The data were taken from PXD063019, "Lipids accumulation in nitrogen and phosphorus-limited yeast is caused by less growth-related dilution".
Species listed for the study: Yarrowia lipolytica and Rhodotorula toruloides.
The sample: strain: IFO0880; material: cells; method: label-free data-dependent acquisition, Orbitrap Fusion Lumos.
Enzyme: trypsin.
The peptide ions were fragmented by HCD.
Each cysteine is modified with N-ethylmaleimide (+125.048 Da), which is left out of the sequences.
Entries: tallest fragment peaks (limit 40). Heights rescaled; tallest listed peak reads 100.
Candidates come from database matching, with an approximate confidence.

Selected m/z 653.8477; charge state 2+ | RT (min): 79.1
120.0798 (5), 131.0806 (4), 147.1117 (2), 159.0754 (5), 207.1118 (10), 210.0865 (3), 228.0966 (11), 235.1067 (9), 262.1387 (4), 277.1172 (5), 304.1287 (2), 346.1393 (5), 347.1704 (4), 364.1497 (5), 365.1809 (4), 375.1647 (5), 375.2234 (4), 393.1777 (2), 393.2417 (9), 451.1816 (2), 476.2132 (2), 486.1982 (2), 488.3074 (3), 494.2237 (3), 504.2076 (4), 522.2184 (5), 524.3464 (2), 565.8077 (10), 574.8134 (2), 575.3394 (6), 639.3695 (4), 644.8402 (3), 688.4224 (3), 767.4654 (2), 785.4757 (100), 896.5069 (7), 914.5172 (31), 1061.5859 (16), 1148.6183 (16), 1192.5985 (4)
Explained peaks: 147.1117 is y1, 262.1387 is y2, 375.2234 is y3, 488.3074 is y4, 575.3394 is y5, 688.4224 is y6, 785.4757 is y7, 393.2417 is y7 2+, 914.5172 is y8, 1061.5859 is y9, 1148.6183 is y10, 574.8134 is y10 2+, 159.0754 is b2, 393.1777 is b4, 522.2184 is b5, 767.4654 is y7-H2O, 896.5069 is y8-H2O, 565.8077 is y10-H2O 2+, 228.0966 is b3-H2O, 375.1647 is b4-H2O, 504.2076 is b5-H2O, 131.0806 is a2, 365.1809 is a4, 494.2237 is a5, 644.8402 is parent-H2O 2+, 207.1118 is int(SF-CO), 235.1067 is int(SF), 277.1172 is int(FE), 346.1393 is int(SFE-H2O), 364.1497 is int(SFE), 451.1816 is int(SSFE), 524.3464 is int(PLSLL), 639.3695 is int(PLSLLD), 120.0798 is F immonium
Peptide call: ASSFEPLSLLDK [very high]
PTMs: none
Precursor error: -0.6 ppm
Backbone bonds with an ion: 10 of 11
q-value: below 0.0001
Cleavage: one end was not made by the enzyme
Order not fixed by the main ion series: A1-S2